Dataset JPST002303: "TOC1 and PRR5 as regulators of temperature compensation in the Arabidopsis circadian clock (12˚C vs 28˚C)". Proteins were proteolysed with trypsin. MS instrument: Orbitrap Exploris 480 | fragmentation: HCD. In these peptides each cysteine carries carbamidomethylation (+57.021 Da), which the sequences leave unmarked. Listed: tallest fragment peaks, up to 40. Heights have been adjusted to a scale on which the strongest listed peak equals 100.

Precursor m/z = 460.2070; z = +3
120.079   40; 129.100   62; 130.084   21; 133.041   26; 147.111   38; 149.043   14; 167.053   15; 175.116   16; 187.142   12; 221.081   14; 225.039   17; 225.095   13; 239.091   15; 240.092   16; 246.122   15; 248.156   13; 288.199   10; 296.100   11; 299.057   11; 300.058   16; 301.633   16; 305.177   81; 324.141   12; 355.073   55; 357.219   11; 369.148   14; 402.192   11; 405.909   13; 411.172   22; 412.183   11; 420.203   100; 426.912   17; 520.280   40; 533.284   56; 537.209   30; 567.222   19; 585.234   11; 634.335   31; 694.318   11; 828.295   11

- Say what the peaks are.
  - y1-H2O, 129.100
- y1-NH3, 130.084
- C(cam) immonium, 133.041
- y1, 147.111
- int(HS), 225.095
- a2, 246.122
- y2, 248.156
- y3, 305.177
- int(WH), 324.141
- y4-H2O, 402.192
- b3, 411.172
- y4, 420.203
- y5, 533.284
- b5-H2O, 567.222
- b5, 585.234
- y6, 634.335
- b7-H2O, 828.295

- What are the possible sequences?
  SWHSSCTLDGTK, confident, 99%

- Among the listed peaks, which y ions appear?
  y1, y2, y3, y4, y5 and y6.

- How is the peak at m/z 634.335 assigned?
  Identity of m/z 634.335: y6 - the last 6 residues (TLDGTK), charge 1+.

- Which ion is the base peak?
  For m/z 420.203, the assignment is y4: the last 4 residues (DGTK), charge 1+.

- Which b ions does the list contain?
  b3 and b5.